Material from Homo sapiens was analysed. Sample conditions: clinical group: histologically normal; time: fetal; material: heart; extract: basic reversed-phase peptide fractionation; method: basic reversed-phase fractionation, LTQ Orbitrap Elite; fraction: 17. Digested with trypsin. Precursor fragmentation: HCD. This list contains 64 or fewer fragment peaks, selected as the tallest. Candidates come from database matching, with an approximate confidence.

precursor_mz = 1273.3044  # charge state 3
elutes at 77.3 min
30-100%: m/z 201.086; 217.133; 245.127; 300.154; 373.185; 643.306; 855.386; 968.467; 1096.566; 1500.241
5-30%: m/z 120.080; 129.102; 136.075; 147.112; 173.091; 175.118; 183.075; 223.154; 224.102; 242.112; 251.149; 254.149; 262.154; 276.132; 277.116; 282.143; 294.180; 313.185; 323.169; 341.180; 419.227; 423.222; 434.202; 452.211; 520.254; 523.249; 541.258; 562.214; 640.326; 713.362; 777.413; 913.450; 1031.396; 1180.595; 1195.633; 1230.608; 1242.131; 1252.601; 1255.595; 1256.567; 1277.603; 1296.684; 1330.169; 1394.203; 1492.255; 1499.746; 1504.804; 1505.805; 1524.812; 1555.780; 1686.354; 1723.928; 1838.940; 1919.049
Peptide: EAVFPFQPGSVAEVC(+57.02)ITFDQAN(+0.98)LTVKLPDGYEFK
Confidence: about even, 55%
Other possibilities: EAVFPFQPGSVAEVC(+57.02)ITFDQANLTVKLPDGYEFK picked at isotope +1 [less likely, 35%]; EAVFPFQPGSVAEVC(+57.02)ITFDQ(+0.98)ANLTVKLPDGYEFK [less likely, 10%]
From protein: Galectin-1 (LGALS1, P09382); Species: Homo sapiens; Precursor neutral mass: 3816.891 Da
Annotation, assuming the first: 147.112 is y1 +K; 294.180 is y2 +F; 423.222 is y3 +E; 643.306 is y5 +GY; 855.386 is y7 +PD; 968.467 is y8 +L; 1096.566 is y9 +K; 1195.633 is y10 +V; 1296.684 is y11 +T; 1524.812 is y13 +N(+0.98)L; 1838.940 is y16 +DQA; 1180.595 is y20^2+; 1330.169 is y23^2+ +AEV; 1500.241 is y27^2+; 1686.354 is y30^2+ +PFQ; 201.086 is b2 +EA; 300.154 is b3 +V; 1230.608 is b12; 129.102 is y1-18; 640.326 is y11-17^2+; 183.075 is b2-18; 282.143 is b3-18; 173.091 is a2; 217.133 is internal-FP-28; 224.102 is internal-PGS-18; 242.112 is internal-PGS; 245.127 is internal-FP; 276.132 is internal-FQ; 277.116 is internal-EF; 341.180 is internal-PGSV; 373.185 is internal-PFQ; 520.254 is internal-FPFQ; 541.258 is internal-PGSVAE; 562.214 is internal-PDGYE; 120.080 is immonium F; 136.075 is immonium Y